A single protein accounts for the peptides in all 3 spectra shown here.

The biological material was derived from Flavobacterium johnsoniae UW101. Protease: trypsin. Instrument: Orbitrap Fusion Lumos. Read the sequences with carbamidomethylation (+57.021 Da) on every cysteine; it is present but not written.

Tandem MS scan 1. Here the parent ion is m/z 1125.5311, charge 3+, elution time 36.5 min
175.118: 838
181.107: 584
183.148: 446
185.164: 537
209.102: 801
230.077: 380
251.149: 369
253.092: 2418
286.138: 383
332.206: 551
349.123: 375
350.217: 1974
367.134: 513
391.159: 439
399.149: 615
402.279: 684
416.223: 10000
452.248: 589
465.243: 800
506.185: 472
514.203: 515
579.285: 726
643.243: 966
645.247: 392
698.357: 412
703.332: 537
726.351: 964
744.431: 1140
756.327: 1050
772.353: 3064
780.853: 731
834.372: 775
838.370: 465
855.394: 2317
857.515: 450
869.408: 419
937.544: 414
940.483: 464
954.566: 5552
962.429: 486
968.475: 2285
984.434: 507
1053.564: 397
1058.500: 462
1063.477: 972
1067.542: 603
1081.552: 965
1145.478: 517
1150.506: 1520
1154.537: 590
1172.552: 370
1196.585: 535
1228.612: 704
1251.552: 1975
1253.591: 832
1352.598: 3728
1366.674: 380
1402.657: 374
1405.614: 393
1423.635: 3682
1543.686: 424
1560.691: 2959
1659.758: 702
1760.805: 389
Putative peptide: VIHDNFEIVEGLM(ox)TTVHATTSTQMTADGPSR (high, 99%)
Assignments: y1 = 175.118, y4 = 416.223, y7 = 703.332, y8 = 834.372, y9 = 962.429, y10 = 1063.477, y11 = 1150.506, y12 = 1251.552, y13 = 1352.598, y14 = 1423.635, y15 = 1560.691, y15++ = 780.853, y16 = 1659.758, y17 = 1760.805, b3 = 350.217, b4 = 465.243, b5 = 579.285, b6 = 726.351, b7 = 855.394, b8 = 968.475, b9 = 1067.542, b10 = 1196.585, y14-H2O = 1405.614, b3-H2O = 332.206, b7-NH3 = 838.370, a2 = 185.164, a6 = 698.357, a8 = 940.483, int HA-CO = 181.107, int HA = 209.102, int DN = 230.077, int IH = 251.149, int HD = 253.092, int VEG = 286.138, int HDN = 367.134, int NFE = 391.159, int DNFE = 506.185, int HDNF = 514.203

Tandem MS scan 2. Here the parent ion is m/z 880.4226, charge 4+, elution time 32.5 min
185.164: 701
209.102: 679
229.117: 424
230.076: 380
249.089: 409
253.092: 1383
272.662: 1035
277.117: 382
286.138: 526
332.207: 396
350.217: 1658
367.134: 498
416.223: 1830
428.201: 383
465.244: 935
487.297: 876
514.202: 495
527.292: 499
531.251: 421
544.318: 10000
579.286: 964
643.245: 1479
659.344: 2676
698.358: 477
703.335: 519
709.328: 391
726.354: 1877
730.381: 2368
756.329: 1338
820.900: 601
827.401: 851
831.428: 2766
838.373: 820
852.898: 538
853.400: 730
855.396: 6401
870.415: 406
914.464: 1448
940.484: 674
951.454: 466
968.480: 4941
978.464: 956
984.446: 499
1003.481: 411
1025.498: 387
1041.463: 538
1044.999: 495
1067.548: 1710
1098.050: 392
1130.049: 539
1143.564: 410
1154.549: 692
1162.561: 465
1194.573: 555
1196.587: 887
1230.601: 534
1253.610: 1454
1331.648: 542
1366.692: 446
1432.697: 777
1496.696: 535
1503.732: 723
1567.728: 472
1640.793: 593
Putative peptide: VIHDNFEIVEGLM(ox)TTVHATTSTQM(ox)TADGPSRK (high, 99%)
Assignments: y4 = 487.297, y5 = 544.318, y5++ = 272.662, y6 = 659.344, y7 = 730.381, y8 = 831.428, y9 = 978.464, y14 = 1496.696, y15 = 1567.728, y16++ = 852.898, y19++ = 1003.481, b3 = 350.217, b4 = 465.244, b5 = 579.286, b6 = 726.354, b7 = 855.396, b7++ = 428.201, b8 = 968.480, b9 = 1067.548, b10 = 1196.587, b11 = 1253.610, b12 = 1366.692, y5-NH3 = 527.292, y9-CH4SO = 914.464, y11-CH4SO = 1143.564, y12-CH4SO = 1230.601, y13-CH4SO = 1331.648, y14-CH4SO = 1432.697, y15-CH4SO = 1503.732, y16-CH4SO = 1640.793, y16-CH4SO++ = 820.900, b3-H2O = 332.207, b6-NH3 = 709.328, b7-NH3 = 838.373, b8-NH3 = 951.454, a2 = 185.164, a6 = 698.358, a7 = 827.401, a8 = 940.484, int HA = 209.102, int VE = 229.117, int DN = 230.076, int M(ox)T = 249.089, int HD = 253.092, int FE = 277.117, int VEG = 286.138, int HDN = 367.134, int HDNF = 514.202, y16++ 13C = 853.400

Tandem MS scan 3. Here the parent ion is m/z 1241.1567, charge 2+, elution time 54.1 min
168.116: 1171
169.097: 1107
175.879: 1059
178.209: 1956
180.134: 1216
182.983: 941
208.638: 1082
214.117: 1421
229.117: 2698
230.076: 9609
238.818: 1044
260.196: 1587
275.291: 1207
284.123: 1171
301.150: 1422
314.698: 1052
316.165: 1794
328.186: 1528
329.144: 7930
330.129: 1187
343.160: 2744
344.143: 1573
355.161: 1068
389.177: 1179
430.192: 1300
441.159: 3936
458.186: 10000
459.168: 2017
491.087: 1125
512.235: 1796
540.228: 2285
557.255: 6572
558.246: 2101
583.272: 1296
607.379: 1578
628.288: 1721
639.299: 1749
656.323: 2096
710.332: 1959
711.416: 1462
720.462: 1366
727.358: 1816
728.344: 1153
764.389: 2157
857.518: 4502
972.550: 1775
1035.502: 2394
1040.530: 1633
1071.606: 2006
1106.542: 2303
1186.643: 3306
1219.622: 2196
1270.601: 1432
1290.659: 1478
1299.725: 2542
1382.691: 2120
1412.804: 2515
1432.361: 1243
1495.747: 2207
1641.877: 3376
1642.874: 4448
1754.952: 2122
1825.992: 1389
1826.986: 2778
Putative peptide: DNVEVVAINDLLDVDHLAYLLK (high, 98%)
Assignments: y2 = 260.196, y5 = 607.379, y6 = 720.462, y7 = 857.518, y8 = 972.550, y9 = 1071.606, y10 = 1186.643, y11 = 1299.725, y12 = 1412.804, y14 = 1641.877, y15 = 1754.952, y16 = 1825.992, b2 = 230.076, b3 = 329.144, b4 = 458.186, b5 = 557.255, b6 = 656.323, b7 = 727.358, b4-NH3 = 441.159, b5-NH3 = 540.228, b6-NH3 = 639.299, b7-NH3 = 710.332, a3 = 301.150, a4 = 430.192, int NV = 214.117, int VE = 229.117, int VEV = 328.186, int DVD = 330.129, int NVE = 343.160, y14 13C = 1642.874, y16 13C = 1826.986

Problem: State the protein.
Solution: Glyceraldehyde-3-phosphate dehydrogenase (Fjoh_4590, A5FB24).

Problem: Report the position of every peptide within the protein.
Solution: DNVEVVAINDLLDVDHLAYLLK (26-47), VIHDNFEIVEGLMTTVHATTSTQMTADGPSR (162-192), VIHDNFEIVEGLMTTVHATTSTQMTADGPSRK (162-193).

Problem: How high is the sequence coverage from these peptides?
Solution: 54 of 334 residues, which is 16%.